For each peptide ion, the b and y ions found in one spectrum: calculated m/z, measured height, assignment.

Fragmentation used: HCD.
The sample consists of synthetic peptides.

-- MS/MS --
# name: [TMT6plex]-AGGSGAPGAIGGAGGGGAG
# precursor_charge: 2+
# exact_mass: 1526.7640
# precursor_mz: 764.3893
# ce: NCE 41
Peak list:
147.076: 700 <y(2)>
204.098: 400 <y(3)>
261.119: 400 <y(4)>
301.207: 1100 <b(1)>
318.141: 200 <y(5)>
358.229: 600 <b(2)>
375.162: 400 <y(6)>
415.250: 700 <b(3)>
446.199: 100 <y(7)>
502.282: 1400 <b(4)>
559.304: 4900 <b(5)>
630.341: 10000 <b(6)>
727.394: 200 <b(7)>
784.415: 3000 <b(8)>
855.452: 4900 <b(9)>
968.536: 800 <b(10)>
1025.558: 400 <b(11)>
1082.579: 400 <b(12)>

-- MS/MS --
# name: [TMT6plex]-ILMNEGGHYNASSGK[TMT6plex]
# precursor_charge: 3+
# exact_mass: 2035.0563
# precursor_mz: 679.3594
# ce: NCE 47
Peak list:
343.254: 10000 <b(1)>
376.276: 6699 <y(1)>
433.297: 2800 <y(2)>
456.338: 9902 <b(2)>
520.329: 3000 <y(3)>
541.287: 500 <b(8)++>
587.379: 4700 <b(3)>
607.361: 2800 <y(4)>
678.398: 1400 <y(5)>
701.422: 3799 <b(4)>
792.441: 1200 <y(6)>
830.464: 2200 <b(5)>
887.486: 3301 <b(6)>
944.507: 4099 <b(7)>
955.505: 300 <y(7)>

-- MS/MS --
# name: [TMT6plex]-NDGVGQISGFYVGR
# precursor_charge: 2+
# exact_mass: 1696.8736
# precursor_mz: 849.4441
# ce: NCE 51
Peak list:
175.119: 5698 <y(1)>
232.140: 1899 <y(2)>
331.209: 1000 <y(3)>
344.213: 3799 <b(1)>
459.240: 10000 <b(2)>
494.272: 500 <y(4)>
516.262: 8999 <b(3)>
615.330: 4700 <b(4)>
641.341: 100 <y(5)>
672.351: 3899 <b(5)>
698.362: 300 <y(6)>
785.394: 300 <y(7)>
800.410: 3601 <b(6)>
913.494: 300 <b(7)>
1000.526: 200 <b(8)>
1057.548: 200 <b(9)>

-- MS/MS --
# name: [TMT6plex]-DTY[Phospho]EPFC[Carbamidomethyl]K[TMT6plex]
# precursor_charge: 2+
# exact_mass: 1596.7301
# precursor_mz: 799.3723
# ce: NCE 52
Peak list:
345.197: 10000 <b(1)>
376.276: 1700 <y(1)>
446.245: 4299 <b(2)>
536.306: 1400 <y(2)>
683.375: 500 <y(3)>
689.274: 500 <b(3)>
780.428: 500 <y(4)>
818.317: 500 <b(4)>

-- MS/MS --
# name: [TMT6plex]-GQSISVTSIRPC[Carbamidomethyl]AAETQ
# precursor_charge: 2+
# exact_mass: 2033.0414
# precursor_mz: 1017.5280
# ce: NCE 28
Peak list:
147.076: 800 <y(1)>
248.124: 1500 <y(2)>
287.192: 1300 <b(1)>
415.250: 2500 <b(2)>
502.282: 2300 <b(3)>
615.366: 4900 <b(4)>
629.869: 2000 <b(10)++>
702.398: 2200 <b(5)>
776.324: 3401 <y(7)>
793.930: 1500 <b(13)++>
801.467: 3101 <b(6)>
829.448: 1801 <b(14)++>
893.970: 10000 <b(15)++>
902.514: 1801 <b(7)>
932.425: 2100 <y(8)>
944.493: 7798 <b(16)++>
989.547: 1300 <b(8)>
1045.510: 800 <y(9)>
1102.631: 1600 <b(9)>
1132.542: 1600 <y(10)>
1233.589: 2900 <y(11)>
1258.732: 2100 <b(10)>
1332.658: 1200 <y(12)>
1419.690: 3401 <y(13)>
1532.774: 800 <y(14)>
1619.806: 900 <y(15)>

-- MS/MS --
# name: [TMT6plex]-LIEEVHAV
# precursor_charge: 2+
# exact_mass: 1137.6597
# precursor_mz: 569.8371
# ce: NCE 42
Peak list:
118.086: 200 <y(1)>
189.123: 200 <y(2)>
326.182: 900 <y(3)>
343.254: 2100 <b(1)>
456.338: 1600 <b(2)>
475.779: 300 <b(6)++>
585.381: 3501 <b(3)>
714.424: 10000 <b(4)>
813.492: 3101 <b(5)>

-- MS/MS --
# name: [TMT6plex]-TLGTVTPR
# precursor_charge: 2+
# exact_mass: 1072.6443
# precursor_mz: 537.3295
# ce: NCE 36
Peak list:
175.119: 10000 <y(1)>
272.172: 3999 <y(2)>
331.218: 5200 <b(1)>
373.219: 1000 <y(3)>
444.302: 2600 <b(2)>
501.323: 1400 <b(3)>
602.371: 8101 <b(4)>
630.357: 4099 <y(6)>
701.440: 7900 <b(5)>
743.441: 6602 <y(7)>
899.540: 1400 <b(7)>

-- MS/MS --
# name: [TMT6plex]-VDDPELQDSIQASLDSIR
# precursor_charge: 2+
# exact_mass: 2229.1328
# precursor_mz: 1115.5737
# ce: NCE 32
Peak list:
175.119: 600 <y(1)>
288.203: 100 <y(2)>
329.239: 800 <b(1)>
375.235: 2500 <y(3)>
444.266: 2300 <b(2)>
490.262: 200 <y(4)>
559.292: 10000 <b(3)>
690.378: 300 <y(6)>
761.415: 300 <y(7)>
785.388: 800 <b(5)>
889.474: 300 <y(8)>
898.472: 500 <b(6)>
1002.558: 200 <y(9)>
1026.531: 300 <b(7)>
1089.590: 1600 <y(10)>
1141.557: 1000 <b(8)>
1204.617: 300 <y(11)>
1228.589: 200 <b(9)>
1332.675: 200 <y(12)>
1341.674: 100 <b(10)>
1445.759: 200 <y(13)>
1671.855: 1300 <y(15)>
1786.882: 100 <y(16)>

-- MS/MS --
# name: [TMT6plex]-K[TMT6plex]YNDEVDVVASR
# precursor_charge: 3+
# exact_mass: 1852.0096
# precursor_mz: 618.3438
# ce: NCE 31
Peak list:
175.119: 2100 <y(1)>
262.151: 200 <y(2)>
294.218: 700 <b(1)++>
333.188: 500 <y(3)>
375.749: 600 <b(2)++>
432.257: 600 <y(4)>
432.771: 1000 <b(3)++>
490.284: 6899 <b(4)++>
531.325: 4199 <y(5)>
554.806: 3000 <b(5)++>
587.428: 200 <b(1)>
604.340: 1700 <b(6)++>
646.352: 1500 <y(6)>
661.853: 10000 <b(7)++>
711.387: 4099 <b(8)++>
745.420: 1300 <y(7)>
760.922: 2400 <b(9)++>
796.440: 1300 <b(10)++>
839.956: 1100 <b(11)++>
874.463: 2900 <y(8)>
989.490: 700 <y(9)>
1103.533: 500 <y(10)>
1266.596: 600 <y(11)>
1322.699: 100 <b(7)>

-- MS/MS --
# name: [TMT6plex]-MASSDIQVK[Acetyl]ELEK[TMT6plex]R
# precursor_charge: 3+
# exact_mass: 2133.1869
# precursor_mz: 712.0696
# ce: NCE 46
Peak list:
175.119: 3201 <y(1)>
266.692: 1300 <y(2)++>
361.211: 3601 <b(1)>
387.755: 400 <y(4)++>
432.248: 2300 <b(2)>
519.280: 1500 <b(3)>
532.377: 1400 <y(2)>
537.329: 200 <y(6)++>
586.864: 100 <y(7)++>
606.312: 900 <b(4)>
650.893: 200 <y(8)++>
661.419: 200 <y(3)>
707.435: 100 <y(9)++>
721.339: 10000 <b(5)>
774.503: 500 <y(4)>
834.423: 1400 <b(6)>
887.499: 200 <y(13)++>
903.546: 400 <y(5)>
962.481: 1200 <b(7)>
1061.550: 300 <b(8)>
1073.652: 700 <y(6)>
1172.720: 500 <y(7)>
1300.779: 200 <y(8)>

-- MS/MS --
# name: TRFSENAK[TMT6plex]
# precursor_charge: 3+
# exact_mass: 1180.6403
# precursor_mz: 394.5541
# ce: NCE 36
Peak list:
258.156: 2300 <b(2)>
376.276: 10000 <y(1)>
403.693: 200 <b(7)++>
405.224: 1000 <b(3)>
447.313: 3101 <y(2)>
492.257: 2100 <b(4)>
561.356: 900 <y(3)>
621.299: 2400 <b(5)>
735.342: 1400 <b(6)>